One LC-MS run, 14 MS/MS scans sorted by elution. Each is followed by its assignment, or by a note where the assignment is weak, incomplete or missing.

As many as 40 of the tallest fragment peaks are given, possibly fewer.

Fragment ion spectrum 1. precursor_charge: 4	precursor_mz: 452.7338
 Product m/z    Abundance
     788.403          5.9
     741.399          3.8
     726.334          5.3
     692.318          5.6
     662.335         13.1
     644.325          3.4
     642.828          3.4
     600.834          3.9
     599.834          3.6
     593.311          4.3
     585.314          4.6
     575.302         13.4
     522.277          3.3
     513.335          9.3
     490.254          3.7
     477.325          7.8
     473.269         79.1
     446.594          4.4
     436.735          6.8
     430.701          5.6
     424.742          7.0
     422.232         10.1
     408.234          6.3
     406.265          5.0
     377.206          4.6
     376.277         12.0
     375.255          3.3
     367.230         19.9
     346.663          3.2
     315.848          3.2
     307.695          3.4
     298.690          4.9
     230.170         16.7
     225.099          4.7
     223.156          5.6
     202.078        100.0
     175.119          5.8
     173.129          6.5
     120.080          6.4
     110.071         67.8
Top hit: (+229.16)-M(+15.99)FN(+0.98)SHPDSNK(+229.16)R (0.98)
Monoisotopic mass: 1806.9089 Da
Precursor mass error: -1.5 ppm
Precursor neutral mass: 1806.906 Da
Order taken from the database: S8-K10
Annotated peaks: Imm-H = 110.071, Imm-F = 120.080, y1+ = 175.119, internal SH = 225.099, whole tag = 230.170, y6+++ = 315.848, y4++ = 367.230, b1+ = 377.206, y5++ = 424.742, precursor-CH4SO++++ = 436.735, y6++ = 473.269, b3-CH4SO+ = 575.302, y8++ = 585.314, y9++ = 642.828, b4-CH4SO+ = 662.335, b4+ = 726.334

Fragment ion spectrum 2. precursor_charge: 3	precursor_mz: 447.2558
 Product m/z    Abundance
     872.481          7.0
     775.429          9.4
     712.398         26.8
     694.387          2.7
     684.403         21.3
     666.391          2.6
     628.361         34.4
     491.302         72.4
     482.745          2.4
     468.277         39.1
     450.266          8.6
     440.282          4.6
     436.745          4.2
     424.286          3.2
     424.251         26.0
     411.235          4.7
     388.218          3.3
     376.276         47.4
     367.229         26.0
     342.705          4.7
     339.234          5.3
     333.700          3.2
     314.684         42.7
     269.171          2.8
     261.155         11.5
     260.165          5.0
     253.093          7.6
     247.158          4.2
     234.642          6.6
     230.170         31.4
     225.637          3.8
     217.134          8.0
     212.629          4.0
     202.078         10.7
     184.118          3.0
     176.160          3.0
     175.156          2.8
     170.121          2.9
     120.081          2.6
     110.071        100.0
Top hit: (+229.16)-HTPFHN(+0.98)K(+229.16) (0.99)
Monoisotopic mass: 1338.7450 Da
Precursor mass error: +0.4 ppm
Precursor neutral mass: 1338.746 Da
Order taken from the database: none
Annotated peaks: Imm-H = 110.071, Imm-F = 120.081, b1++ = 184.118, b2-H2O++ = 225.637, whole tag = 230.170, b2++ = 234.642, internal HN(+0.98) = 253.093, y3++ = 314.684, a1+ = 339.234, b1+ = 367.229, y1+ = 376.276, y4++ = 388.218, y5++ = 436.745, a2+ = 440.282, b2-H2O+ = 450.266, b2+ = 468.277, b6++ = 482.745, y2+ = 491.302, y3+ = 628.361, a4+ = 684.403, b4-H2O+ = 694.387, b4+ = 712.398, y4+ = 775.429, y5+ = 872.481

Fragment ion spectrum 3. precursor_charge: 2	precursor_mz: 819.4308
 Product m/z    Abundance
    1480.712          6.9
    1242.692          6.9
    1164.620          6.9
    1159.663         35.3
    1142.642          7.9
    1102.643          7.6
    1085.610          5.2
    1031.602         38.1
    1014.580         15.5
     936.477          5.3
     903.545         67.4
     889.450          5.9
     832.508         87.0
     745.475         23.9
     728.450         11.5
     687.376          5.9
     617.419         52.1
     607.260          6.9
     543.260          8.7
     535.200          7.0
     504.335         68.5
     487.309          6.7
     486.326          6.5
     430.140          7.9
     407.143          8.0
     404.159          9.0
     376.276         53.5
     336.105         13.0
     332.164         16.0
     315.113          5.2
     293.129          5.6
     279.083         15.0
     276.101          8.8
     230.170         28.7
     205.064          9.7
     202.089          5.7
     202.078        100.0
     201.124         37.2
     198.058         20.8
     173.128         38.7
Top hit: TVMM(+15.99)GAQASQIQK(+229.16) (0.99)
Monoisotopic mass: 1636.8480 Da
Precursor mass error: -0.6 ppm
Precursor neutral mass: 1636.847 Da
Order taken from the database: T1-V2
Annotated peaks: a2+ = 173.128, b2+ = 201.124, internal M(+15.99)G = 205.064, whole tag = 230.170, internal M(+15.99)GA = 276.101, internal MM(+15.99) = 279.083, b3+ = 332.164, internal MM(+15.99)G = 336.105, y1+ = 376.276, internal M(+15.99)GAQ = 404.159, internal MM(+15.99)GA = 407.143, y2-H2O+ = 486.326, y2-NH3+ = 487.309, y2+ = 504.335, b6-CH4SO+ = 543.260, b6+ = 607.260, y3+ = 617.419, y4-NH3+ = 728.450, y4+ = 745.475, y5+ = 832.508, y6+ = 903.545, y7-NH3+ = 1014.580, y7+ = 1031.602, y8-NH3+ = 1085.610, y8+ = 1102.643, y9-NH3+ = 1142.642, y9+ = 1159.663

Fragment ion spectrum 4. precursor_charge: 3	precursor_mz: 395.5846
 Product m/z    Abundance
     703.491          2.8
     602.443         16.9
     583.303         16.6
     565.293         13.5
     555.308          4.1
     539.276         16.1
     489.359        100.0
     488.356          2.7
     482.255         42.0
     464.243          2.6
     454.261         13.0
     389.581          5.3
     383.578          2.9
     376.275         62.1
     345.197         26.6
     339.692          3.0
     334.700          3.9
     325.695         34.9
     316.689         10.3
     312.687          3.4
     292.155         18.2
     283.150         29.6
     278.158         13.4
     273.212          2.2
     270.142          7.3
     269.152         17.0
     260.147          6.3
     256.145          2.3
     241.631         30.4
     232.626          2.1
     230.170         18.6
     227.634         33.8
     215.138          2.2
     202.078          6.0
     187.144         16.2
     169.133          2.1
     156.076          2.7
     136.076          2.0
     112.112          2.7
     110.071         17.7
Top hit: none found
Precursor neutral mass: 1183.732 Da

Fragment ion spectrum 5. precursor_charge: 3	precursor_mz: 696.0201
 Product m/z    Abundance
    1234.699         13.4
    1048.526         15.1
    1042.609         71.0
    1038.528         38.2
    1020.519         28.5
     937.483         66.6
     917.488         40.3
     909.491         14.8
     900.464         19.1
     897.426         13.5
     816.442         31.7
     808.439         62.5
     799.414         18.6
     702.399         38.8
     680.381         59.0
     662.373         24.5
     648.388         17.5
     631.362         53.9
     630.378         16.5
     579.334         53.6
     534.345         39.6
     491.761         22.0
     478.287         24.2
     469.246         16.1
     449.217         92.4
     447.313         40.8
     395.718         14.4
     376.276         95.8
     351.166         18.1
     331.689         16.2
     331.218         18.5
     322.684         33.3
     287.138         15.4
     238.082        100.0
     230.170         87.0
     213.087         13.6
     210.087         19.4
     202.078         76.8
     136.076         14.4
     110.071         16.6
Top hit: (+229.16)-TFTTQETMTNAN(-17.03)SAK(+229.16) (0.55) or (+229.16)-TFTTQETMTN(-17.03)ANSAK(+229.16) (0.15) or none of these (0.30)
Precursor neutral mass: 2085.038 Da
Annotated peaks, assuming the first: whole tag = 230.170, b1+ = 331.218, y1+ = 376.276, y2+ = 447.313, b2+ = 478.287, y3+ = 534.345, b3+ = 579.334, y4+ = 631.362, b4-H2O+ = 662.373, b4+ = 680.381, y5+ = 702.399, y6-NH3+ = 799.414, b5+ = 808.439, y6+ = 816.442, y7-NH3+ = 900.464, a6+ = 909.491, y7+ = 917.488, b6+ = 937.483, b7-H2O+ = 1020.519, b7+ = 1038.528, y8+ = 1048.526

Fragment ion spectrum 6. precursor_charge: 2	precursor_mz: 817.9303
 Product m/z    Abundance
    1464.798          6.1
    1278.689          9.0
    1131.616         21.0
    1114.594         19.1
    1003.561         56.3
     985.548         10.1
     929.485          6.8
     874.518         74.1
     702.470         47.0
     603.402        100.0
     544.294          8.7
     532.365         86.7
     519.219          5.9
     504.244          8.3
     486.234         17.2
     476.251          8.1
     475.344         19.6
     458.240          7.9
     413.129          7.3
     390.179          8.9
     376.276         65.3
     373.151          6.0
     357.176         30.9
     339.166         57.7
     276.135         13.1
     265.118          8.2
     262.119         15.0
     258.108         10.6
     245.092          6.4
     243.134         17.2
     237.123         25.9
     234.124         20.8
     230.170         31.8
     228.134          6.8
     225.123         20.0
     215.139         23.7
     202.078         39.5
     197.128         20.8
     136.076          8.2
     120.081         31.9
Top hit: ELNFQEGDVAGVK(+229.16) (0.99)
Monoisotopic mass: 1633.8514 Da
Precursor mass error: -3.3 ppm
Precursor neutral mass: 1633.846 Da
Order taken from the database: E1-L2, G7-D8
Annotated peaks: Imm-F = 120.081, a2+ = 215.139, b2-H2O+ = 225.123, internal LN = 228.134, whole tag = 230.170, internal NF-CO = 234.124, b2+ = 243.134, internal QE = 258.108, internal NF = 262.119, internal FQ = 276.135, b3-H2O+ = 339.166, b3+ = 357.176, y1+ = 376.276, internal NFQ = 390.179, y2+ = 475.344, a4+ = 476.251, b4-H2O+ = 486.234, b4+ = 504.244, internal NFQE = 519.219, y3+ = 532.365, y4+ = 603.402, y5+ = 702.470, y7+ = 874.518, y8-H2O+ = 985.548, y8+ = 1003.561, y9-NH3+ = 1114.594, y9+ = 1131.616, y10+ = 1278.689

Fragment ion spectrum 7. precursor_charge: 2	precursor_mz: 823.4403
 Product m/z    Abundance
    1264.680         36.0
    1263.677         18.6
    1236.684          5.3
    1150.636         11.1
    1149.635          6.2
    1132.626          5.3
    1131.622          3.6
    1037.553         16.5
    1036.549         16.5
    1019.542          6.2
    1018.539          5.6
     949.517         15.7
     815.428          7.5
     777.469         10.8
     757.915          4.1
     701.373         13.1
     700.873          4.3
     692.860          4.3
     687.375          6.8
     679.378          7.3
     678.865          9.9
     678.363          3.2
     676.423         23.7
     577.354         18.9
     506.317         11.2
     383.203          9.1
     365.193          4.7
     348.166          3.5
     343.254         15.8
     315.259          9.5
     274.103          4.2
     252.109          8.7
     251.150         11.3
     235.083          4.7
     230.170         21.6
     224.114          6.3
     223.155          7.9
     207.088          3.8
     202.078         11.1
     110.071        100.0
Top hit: (+229.16)-IYAVTGDSLNHLN (0.99)
Monoisotopic mass: 1644.8674 Da
Precursor mass error: -0.8 ppm
Precursor neutral mass: 1644.866 Da
Cleavage: one end was not made by the enzyme
Order taken from the database: G6-D7, L12-N13
Annotated peaks: Imm-H = 110.071, internal HL-CO = 223.155, internal NH-CO = 224.114, whole tag = 230.170, internal HL = 251.150, internal NH = 252.109, internal TGD = 274.103, a1+ = 315.259, b1+ = 343.254, y3-H2O+ = 365.193, y3+ = 383.203, b2+ = 506.317, b3+ = 577.354, b4+ = 676.423, b11++ = 700.873, b5+ = 777.469, b7+ = 949.517, b8-H2O+ = 1018.539, b8-H2O+ isotope = 1019.542, b8+ = 1036.549, b8+ isotope = 1037.553, b9-H2O+ = 1131.622, b9+ = 1149.635, b10+ = 1263.677

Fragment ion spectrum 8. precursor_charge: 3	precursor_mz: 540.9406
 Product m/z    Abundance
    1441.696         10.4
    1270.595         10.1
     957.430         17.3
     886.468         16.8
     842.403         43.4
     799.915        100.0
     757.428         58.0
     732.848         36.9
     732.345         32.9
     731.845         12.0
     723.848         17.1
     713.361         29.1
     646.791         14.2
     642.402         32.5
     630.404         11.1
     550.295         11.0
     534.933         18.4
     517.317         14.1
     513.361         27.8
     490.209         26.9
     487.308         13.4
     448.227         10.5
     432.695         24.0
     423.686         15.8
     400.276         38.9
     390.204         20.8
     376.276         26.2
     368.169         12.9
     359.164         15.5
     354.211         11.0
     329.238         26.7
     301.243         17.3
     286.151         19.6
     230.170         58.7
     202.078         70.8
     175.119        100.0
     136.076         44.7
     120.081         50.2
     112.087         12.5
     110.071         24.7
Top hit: unassigned
Precursor neutral mass: 1619.800 Da

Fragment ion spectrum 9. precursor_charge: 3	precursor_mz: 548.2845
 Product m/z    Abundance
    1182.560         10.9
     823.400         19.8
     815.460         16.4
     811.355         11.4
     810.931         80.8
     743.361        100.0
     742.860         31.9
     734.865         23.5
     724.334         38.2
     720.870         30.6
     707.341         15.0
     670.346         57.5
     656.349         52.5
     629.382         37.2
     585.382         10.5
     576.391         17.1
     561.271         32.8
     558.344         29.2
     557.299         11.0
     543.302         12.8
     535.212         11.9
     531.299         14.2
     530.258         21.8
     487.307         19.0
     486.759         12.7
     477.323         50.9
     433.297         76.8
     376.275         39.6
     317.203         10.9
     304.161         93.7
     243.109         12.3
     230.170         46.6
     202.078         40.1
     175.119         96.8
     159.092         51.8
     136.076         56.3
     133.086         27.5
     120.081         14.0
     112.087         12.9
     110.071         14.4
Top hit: (+229.16)-SLGAAWYLPEER + a sodium ion in place of a proton (+21.982 Da) (site open) (0.90)
Precursor neutral mass: 1641.832 Da
Annotated peaks: Imm-R-NH3 = 112.087, Imm-Y = 136.076, Imm-W = 159.092, y1+ = 175.119, whole tag = 230.170, y2+ = 304.161, b1+ = 317.203, b3+ = 487.307, y4-NH3+ = 535.212, b4+ = 558.344, b5+ = 629.382, y6-NH3+ = 811.355, b6+ = 815.460

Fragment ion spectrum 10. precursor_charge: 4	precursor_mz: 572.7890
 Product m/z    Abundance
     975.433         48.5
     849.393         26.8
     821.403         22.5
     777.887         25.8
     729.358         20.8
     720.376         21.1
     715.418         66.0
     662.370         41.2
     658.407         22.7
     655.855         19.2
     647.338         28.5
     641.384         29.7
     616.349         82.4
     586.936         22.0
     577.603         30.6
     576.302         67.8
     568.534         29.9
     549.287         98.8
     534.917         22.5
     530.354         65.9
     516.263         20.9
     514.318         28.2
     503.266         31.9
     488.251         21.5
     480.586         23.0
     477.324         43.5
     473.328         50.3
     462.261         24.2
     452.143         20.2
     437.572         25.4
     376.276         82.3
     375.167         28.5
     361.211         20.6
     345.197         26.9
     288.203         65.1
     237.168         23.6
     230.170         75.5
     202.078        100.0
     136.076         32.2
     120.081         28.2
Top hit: (+229.16)-MTNASDEMSLLAVQGPK(+229.16) + a calcium ion in place of two protons (+37.947 Da) (site open) (0.90)
Precursor neutral mass: 2287.127 Da
Annotated peaks: whole tag = 230.170, y2++ = 237.168, b1+ = 361.211, y1+ = 376.276, b2+ = 462.261, y2+ = 473.328, y3+ = 530.354, precursor-NH3++++ = 568.534, b3+ = 576.302, y4-NH3+ = 641.384, b4+ = 647.338, y4+ = 658.407, y11++ = 720.376, y12++ = 777.887, y13++ = 821.403, b6+ = 849.393

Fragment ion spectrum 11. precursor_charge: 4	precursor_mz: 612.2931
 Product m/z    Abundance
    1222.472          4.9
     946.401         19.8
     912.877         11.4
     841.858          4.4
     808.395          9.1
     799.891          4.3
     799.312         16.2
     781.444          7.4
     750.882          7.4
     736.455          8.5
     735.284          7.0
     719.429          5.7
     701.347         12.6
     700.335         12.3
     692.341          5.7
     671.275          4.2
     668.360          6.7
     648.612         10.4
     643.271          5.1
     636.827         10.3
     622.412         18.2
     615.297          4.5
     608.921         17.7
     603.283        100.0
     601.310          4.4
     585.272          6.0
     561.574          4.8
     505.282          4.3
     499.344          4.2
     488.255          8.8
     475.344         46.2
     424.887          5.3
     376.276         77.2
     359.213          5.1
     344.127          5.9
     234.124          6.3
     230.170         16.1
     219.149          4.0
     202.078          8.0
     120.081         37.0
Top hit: (+229.16)-EEDPMDVEAGEAGLNFVK(+229.16) + a calcium ion in place of two protons (+37.947 Da) (site open) (0.90)
Precursor neutral mass: 2445.143 Da
Annotated peaks: Imm-F = 120.081, whole tag = 230.170, internal DPM = 344.127, b1+ = 359.213, y1+ = 376.276, y2+ = 475.344, b2+ = 488.255, b3-H2O+ = 585.272, y9++ = 601.310, b3+ = 603.283, y3+ = 622.412, y10++ = 636.827, internal PMDVEA = 643.271, y11-H2O++ = 692.341, b4+ = 700.335, y11++ = 701.347, y4-NH3+ = 719.429, y4+ = 736.455, y12++ = 750.882, y13++ = 808.395, b6+ = 946.401

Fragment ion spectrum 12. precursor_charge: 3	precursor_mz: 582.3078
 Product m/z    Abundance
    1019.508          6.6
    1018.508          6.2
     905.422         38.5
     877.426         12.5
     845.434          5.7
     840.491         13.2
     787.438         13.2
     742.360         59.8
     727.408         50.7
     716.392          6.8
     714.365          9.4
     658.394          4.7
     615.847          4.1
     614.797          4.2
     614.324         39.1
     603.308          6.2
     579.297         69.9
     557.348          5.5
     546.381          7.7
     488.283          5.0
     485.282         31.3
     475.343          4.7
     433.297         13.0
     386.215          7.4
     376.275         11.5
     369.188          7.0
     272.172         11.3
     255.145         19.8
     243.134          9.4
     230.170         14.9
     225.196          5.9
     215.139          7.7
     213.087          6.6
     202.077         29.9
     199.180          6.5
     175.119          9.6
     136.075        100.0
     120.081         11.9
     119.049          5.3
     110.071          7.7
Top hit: (+229.16)-SFDYYIIEVNPR (0.99)
Monoisotopic mass: 1743.9035 Da
Precursor mass error: -1.1 ppm
Precursor neutral mass: 1743.902 Da
Cleavage: one end was not made by the enzyme
Order taken from the database: S1-D3
Annotated peaks: Imm-F = 120.081, Imm-Y = 136.075, y1+ = 175.119, internal IE-CO = 215.139, whole tag = 230.170, internal IE = 243.134, y2-NH3+ = 255.145, y2+ = 272.172, y3-NH3+ = 369.188, y3+ = 386.215, y4+ = 485.282, b3+ = 579.297, y5+ = 614.324, a4+ = 714.365, y6+ = 727.408, b4+ = 742.360, y7+ = 840.491, a5+ = 877.426, b5+ = 905.422, b6+ = 1018.508, b6+ isotope = 1019.508

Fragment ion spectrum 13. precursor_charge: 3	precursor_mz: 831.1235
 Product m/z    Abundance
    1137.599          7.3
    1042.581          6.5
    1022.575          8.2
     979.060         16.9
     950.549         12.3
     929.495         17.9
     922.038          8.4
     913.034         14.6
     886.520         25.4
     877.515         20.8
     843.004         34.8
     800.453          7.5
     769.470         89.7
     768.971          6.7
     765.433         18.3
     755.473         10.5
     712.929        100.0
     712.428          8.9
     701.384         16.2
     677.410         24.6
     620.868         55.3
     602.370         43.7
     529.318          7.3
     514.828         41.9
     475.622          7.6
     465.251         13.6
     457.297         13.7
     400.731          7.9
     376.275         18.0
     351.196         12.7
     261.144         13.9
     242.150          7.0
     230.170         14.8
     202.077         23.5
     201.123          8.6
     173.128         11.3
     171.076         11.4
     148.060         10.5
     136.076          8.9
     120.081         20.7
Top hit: (+229.16)-NLPM(+15.99)VELQLAN(+0.98)GSLYPEK(+229.16) (0.90)
Monoisotopic mass: 2490.3446 Da
Precursor mass error: +1.6 ppm
Precursor neutral mass: 2490.349 Da
Order taken from the database: N1-L2, P3-M4, Q8-A10, G12-L14, P16-E17
Annotated peaks: Imm-Y = 136.076, whole tag = 230.170, y1+ = 376.275, b2+ = 457.297, y3+ = 602.370, b4+ = 701.384, y4+ = 765.433, b5+ = 800.453, b6+ = 929.495, y7+ = 1022.575, b7+ = 1042.581, y8+ = 1137.599

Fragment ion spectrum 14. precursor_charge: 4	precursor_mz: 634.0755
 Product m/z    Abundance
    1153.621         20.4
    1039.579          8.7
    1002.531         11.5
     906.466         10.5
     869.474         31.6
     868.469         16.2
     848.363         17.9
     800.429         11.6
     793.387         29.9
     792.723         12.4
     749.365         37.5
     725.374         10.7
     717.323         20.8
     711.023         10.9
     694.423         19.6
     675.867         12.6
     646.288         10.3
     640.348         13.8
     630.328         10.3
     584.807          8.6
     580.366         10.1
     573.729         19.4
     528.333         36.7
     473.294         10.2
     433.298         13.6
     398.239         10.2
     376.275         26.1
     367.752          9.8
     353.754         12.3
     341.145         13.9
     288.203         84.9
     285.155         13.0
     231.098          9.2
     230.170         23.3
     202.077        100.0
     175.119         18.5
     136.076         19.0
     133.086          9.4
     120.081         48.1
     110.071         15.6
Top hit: (+229.16)-K(+229.16)FPNLTIDAMSEMGDDLR plus a sodium ion in place of a proton (+21.982 Da), site not determined (0.40) or none of these (0.60)
Precursor neutral mass: 2532.273 Da
Annotated peaks: Imm-F = 120.081, y1+ = 175.119, whole tag = 230.170, y2+ = 288.203, b2++ = 367.752, b4++ = 473.294, y10++ = 573.729, b6++ = 580.366, b8++ = 694.423

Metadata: The sample analysed here came from Chryseobacterium sp. P567. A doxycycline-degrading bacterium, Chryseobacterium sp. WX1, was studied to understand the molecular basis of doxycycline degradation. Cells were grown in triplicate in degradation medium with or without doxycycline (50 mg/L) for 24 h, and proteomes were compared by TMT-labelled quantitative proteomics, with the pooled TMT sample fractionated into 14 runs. The proteins were cleaved with trypsin. Fragmentation by HCD; spectra measured on Orbitrap Exploris 480.